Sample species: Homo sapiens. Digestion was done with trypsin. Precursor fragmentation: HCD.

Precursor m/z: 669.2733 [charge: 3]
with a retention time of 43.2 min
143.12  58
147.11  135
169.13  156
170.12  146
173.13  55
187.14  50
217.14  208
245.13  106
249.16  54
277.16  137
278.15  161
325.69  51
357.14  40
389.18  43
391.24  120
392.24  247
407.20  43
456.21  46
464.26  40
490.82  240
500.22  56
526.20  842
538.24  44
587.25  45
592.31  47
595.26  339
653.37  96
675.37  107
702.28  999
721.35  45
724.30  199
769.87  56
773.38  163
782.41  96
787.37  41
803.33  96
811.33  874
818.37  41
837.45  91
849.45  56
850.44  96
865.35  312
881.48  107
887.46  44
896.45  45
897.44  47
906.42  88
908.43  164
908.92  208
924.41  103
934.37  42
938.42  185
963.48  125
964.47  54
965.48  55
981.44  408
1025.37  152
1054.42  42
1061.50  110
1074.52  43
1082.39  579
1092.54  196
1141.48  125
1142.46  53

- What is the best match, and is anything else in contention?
  RNDNSDYC[Carbamidomethyl]GISEGMEMK
Estimated confidence: 99%
Not ruled out: n/a

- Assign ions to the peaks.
  147.11 y1, 278.15 y2, 389.18 y3-H2O, 407.20 y3, 500.22 b4, 538.24 y4, 587.25 b5, 595.26 y5, 702.28 b6, 724.30 y6, 811.33 y7, 865.35 b7, 924.41 y8, 981.44 y9, 1025.37 b8, 1082.39 b9

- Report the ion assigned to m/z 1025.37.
  m/z 1025.37 is b8: the first 8 residues (RNDNSDYC), charge 1+.

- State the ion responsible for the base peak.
  m/z 702.28 is assigned as b6, that is, the first 6 residues (RNDNSD), charge 1+.